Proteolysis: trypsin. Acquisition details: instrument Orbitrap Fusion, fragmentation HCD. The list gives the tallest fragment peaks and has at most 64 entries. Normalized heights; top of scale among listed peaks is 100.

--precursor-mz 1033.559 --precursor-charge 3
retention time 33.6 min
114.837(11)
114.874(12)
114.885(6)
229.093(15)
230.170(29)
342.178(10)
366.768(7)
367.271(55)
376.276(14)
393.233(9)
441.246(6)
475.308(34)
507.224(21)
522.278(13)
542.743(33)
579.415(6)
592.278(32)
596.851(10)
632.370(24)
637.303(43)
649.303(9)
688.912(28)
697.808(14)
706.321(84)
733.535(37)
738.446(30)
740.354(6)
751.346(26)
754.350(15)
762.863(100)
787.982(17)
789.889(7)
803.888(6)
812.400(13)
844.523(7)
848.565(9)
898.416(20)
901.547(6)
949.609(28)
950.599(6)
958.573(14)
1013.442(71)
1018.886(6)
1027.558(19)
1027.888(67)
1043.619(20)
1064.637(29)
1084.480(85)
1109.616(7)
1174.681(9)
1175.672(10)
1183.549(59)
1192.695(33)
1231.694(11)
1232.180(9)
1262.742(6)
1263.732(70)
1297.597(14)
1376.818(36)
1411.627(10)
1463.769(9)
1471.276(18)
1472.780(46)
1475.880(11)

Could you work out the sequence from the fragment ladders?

Neutral mass 3097.655 Da (precursor m/z 1033.559, 3+).

y ions: C-terminus first, starting mass water plus a proton (19.018):
y1 376.276: +357.258 = K(+229.16)
y2 733.535: +357.259 = K(+229.16)
y3 848.565: +115.030 = D
y4 949.609: +101.044 = T
y5 1064.637: +115.028 = D
y6 1192.695: +128.058 = Q
y7 1263.732: +71.037 = A
y8 1376.818: +113.086 = L/I
y9 1475.880: +99.062 = V
Remainder from the last y ion to MH+: 1622.78 = an unread stretch

b series | from N-terminus | start H+ (1.007):
b1 393.233: +392.226 = Y with the terminal +229.16
b2 522.278: +129.045 = E
b3 637.303: +115.025 = D
b4 751.346: +114.043 = N
b5 898.416: +147.070 = F
b6 1013.442: +115.026 = D
b7 1084.480: +71.038 = A
b8 1183.549: +99.069 = V
b9 1297.597: +114.048 = N
b10 1411.627: +114.030 = N

Across the two ladders, b 1411.627 to the complement of y 1475.880: 212.16 = a gap that fits L/I + V (order open)

From these steps alone: [+229.1629]-YEDNFDAVNN[212.16]VLAQDTDK[+229.1629]K[+229.1629]. Any L could be I.

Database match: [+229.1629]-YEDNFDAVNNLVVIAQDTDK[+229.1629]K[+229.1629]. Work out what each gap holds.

- LV: calculated 212.152, observed 212.16
Its calculated mass is 3097.654 Da, and the precursor gives 3097.655.

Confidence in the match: very strong
Annotated peaks: {"NN internal": 229.093, "tag ion": 230.170, "NNL internal": 342.178, "y2^2": 367.271, "y1": 376.276, "b1": 393.233, "VNNL internal": 441.246, "y4^2": 475.308, "b2": 522.278, "y6^2": 596.851, "y7^2": 632.370, "b3": 637.303, "y8^2": 688.912, "y2": 733.535, "y9^2": 738.446, "b4": 751.346, "y10^2": 787.982, "y11^2": 844.523, "y3": 848.565, "b5": 898.416, "y12^2": 901.547, "y4": 949.609, "y13^2": 958.573, "b6": 1013.442, "p-18^3": 1027.558, "p-17^3": 1027.888, "y15^2": 1043.619, "y5": 1064.637, "b7": 1084.480, "y6-17": 1175.672, "b8": 1183.549, "y6": 1192.695, "y18^2": 1231.694, "y7": 1263.732, "b9": 1297.597, "y8": 1376.818, "b10": 1411.627, "y9": 1475.880}